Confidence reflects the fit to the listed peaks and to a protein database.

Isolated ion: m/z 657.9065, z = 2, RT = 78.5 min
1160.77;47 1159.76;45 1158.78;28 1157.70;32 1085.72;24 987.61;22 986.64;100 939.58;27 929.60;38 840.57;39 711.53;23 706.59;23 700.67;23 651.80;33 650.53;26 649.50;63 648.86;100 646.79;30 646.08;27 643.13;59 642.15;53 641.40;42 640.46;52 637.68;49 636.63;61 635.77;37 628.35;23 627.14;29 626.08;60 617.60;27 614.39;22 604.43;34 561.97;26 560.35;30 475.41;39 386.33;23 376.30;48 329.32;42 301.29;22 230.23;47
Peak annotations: [(376.30, "y1 +K(+229.16)"), (475.41, "y2 +V"), (604.43, "y3 +E"), (929.60, "y6 +PVE"), (986.64, "y7 +G"), (329.32, "b1 +(+229.16)-V"), (386.33, "b2 +G"), (711.53, "b5 +PVE"), (840.57, "b6 +E"), (939.58, "b7 +V"), (301.29, "a1"), (648.86, "p-H2O²⁺"), (987.61, "y7 13C")]
Hits: {"(+229.16)-VGPVEEVK(+229.16)": "98%"}
Mods: a TMT 6/10/11-plex tag on the N-terminus and a TMT 6/10/11-plex tag on K8
Monoisotopic mass: 1313.7960 Da
Matched intensity: 35%
Cleavages seen: 5 of 7
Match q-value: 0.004
Termini: one end was not made by the enzyme
Residues whose order the peaks leave open: P3-E5

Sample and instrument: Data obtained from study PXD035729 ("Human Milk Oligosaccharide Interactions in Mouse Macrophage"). The specimen is from Mus musculus. Recorded for this sample: strain: RAW 264.7; material: macrophage cells; extract: streptavidin enrichment of probe-crosslinked proteins. Proteolysis: trypsin. Fragmentation = CID. The fragment scans are low resolution (about ±0.5 m/z).